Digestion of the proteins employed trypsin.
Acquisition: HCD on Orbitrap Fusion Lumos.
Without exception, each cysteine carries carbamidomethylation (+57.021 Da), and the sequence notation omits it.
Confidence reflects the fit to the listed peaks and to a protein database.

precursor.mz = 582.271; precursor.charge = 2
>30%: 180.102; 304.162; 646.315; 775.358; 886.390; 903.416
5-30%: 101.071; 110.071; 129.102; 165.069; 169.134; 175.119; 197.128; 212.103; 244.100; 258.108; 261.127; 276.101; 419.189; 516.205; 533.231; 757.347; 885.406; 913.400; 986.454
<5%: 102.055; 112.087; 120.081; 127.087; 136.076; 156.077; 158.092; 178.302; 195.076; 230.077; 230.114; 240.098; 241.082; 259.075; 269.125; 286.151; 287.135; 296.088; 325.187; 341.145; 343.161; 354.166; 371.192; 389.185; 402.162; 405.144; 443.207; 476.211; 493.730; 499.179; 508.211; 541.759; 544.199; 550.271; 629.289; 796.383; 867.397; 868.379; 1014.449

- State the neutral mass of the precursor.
  That works out to 1162.527 Da: (m/z − 1.00728) × 2.

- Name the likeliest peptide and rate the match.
  LM(+15.99)QELNDER (99%)

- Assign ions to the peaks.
  101.071 = immonium Q | 102.055 = immonium E | 112.087 = immonium R-NH3 | 158.092 = y1-NH3 | 175.119 = y1 | 197.128 = b2-CH4SO | 230.077 = ND internal | 230.114 = QE-CO internal | 240.098 = QE-H2O internal | 258.108 = QE internal | 261.127 = b2 | 276.101 = M(+15.99)Q internal | 286.151 = y2-H2O | 287.135 = y2-NH3 | 304.162 = y2 | 325.187 = b3-CH4SO | 343.161 = LND internal | 371.192 = QEL internal | 389.185 = b3 | 402.162 = y3-NH3 | 405.144 = M(+15.99)QE internal | 419.189 = y3 | 443.207 = y7-H2O²⁺ | 516.205 = y4-NH3 | 533.231 = y4 | 550.271 = precursor-CH4SO²⁺ | 629.289 = y5-NH3 | 646.315 = y5 | 757.347 = y6-H2O | 775.358 = y6 | 796.383 = b7-CH4SO | 885.406 = y7-H2O | 886.390 = y7-NH3 | 903.416 = y7 | 986.454 = y8-CH4SO

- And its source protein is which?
  Tyrosinase copper-binding domain-containing protein (O3P69_015331, A0AAW0T4M2), residues 108 to 116; it is shared, with other genes numbering 2.

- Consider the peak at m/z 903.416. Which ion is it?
  For m/z 903.416, the assignment is y7: the last 7 residues (QELNDER), charge 1+.

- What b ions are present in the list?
  b2 and b3.